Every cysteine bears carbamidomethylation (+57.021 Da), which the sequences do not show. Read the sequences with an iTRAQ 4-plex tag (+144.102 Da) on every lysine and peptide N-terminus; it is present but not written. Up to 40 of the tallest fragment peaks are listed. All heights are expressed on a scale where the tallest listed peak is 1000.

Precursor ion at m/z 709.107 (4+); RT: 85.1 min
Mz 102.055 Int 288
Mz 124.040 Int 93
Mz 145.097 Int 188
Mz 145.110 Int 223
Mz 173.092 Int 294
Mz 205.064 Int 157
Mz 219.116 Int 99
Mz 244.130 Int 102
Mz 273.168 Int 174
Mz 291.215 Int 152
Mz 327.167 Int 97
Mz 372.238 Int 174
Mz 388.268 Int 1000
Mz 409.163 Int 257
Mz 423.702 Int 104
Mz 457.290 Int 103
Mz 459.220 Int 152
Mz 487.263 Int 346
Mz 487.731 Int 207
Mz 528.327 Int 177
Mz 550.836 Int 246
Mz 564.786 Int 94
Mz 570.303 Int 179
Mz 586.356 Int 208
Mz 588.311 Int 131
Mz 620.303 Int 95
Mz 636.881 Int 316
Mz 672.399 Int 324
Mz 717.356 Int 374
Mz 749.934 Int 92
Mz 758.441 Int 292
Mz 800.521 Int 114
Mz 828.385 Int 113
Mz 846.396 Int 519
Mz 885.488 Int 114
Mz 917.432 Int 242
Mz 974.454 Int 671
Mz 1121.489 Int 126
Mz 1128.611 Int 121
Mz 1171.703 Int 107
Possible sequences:
1. QVDTEEAGM(ox)VTAATASNVKAS(ph)PK, probability 99%
Modified residues: oxidation on M9 and phosphorylation on S21
Calculated monoisotopic mass: 2832.3942 Da
Matched intensity: 83%
Bonds covered: 11 of 22
From protein: PC4 and SFRS1-interacting protein (Psip1, Q99JF8)
Position in protein: 156-178
Protein's organism: Mus musculus
Measured neutral mass: 2832.399 Da
Order not shown by the fragments: V10-S21
Matched peaks: 291.215: y(1) | 388.268: y(2) | 273.168: b(1) | 372.238: b(2) | 487.263: b(3) | 588.311: b(4) | 717.356: b(5) | 846.396: b(6) | 917.432: b(7) | 974.454: b(8) | 1121.489: b(9) | 457.290: y(3)-98 | 528.327: y(4)-98 | 800.521: y(5)-98 | 550.836: y(8)-98^2+ | 1171.703: y(9)-98 | 586.356: y(9)-98^2+ | 636.881: y(10)-98^2+ | 672.399: y(11)-98^2+ | 758.441: y(13)-98^2+ | 570.303: b(4)-18 | 828.385: b(6)-18 | 145.097: int. TA-28 | 173.092: int. TA | 205.064: int. GM(ox) | 244.130: int. TAA | 102.055: imm(E) | 145.110: intact tag

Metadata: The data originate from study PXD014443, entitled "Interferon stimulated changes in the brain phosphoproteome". Sample organism: Mus musculus. Experimental condition: material: primary astrocytes; extract: singly phosphorylated peptides; fraction: 2. Protein cleavage by trypsin. Spectra were acquired on Q Exactive.